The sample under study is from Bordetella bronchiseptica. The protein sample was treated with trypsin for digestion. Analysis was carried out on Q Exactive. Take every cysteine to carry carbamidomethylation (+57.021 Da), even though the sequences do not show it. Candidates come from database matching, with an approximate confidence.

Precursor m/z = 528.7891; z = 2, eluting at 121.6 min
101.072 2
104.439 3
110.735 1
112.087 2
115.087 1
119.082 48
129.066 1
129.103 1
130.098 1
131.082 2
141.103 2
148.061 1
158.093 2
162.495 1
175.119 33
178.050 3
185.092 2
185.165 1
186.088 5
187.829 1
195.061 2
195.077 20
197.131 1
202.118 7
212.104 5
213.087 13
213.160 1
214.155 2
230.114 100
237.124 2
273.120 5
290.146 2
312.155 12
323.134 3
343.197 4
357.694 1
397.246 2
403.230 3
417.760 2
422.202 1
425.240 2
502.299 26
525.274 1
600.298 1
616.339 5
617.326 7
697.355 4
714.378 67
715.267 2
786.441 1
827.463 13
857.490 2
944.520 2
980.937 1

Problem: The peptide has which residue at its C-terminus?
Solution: R = arginine.

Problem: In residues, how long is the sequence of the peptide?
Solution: Length: 9 residues.

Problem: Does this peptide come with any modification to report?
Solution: No, there is none to report.

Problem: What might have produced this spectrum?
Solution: TQIPDVIDR 0.99

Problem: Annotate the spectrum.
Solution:
Q immonium 101.072
R-NH3 immonium 112.087
y1-NH3 158.093
y1 175.119
internal VI-CO 185.165
a2 202.118
b2-H2O 212.104
b2-NH3 213.087
internal VI 213.160
b2 230.114
y2-NH3 273.120
y2 290.146
internal PDV 312.155
b3 343.197
y6²⁺ 357.694
y3 403.230
internal IPDV 425.240
y4 502.299
y5-NH3 600.298
y5 617.326
y6-NH3 697.355
y6 714.378
y7 827.463

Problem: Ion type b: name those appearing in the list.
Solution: b2 and b3.

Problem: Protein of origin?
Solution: Nitrite/sulfite reductase, 4Fe-4S iron-sulfur cluster-binding domain protein (L490_0144, A0ABR4RL92), residues 522 to 530.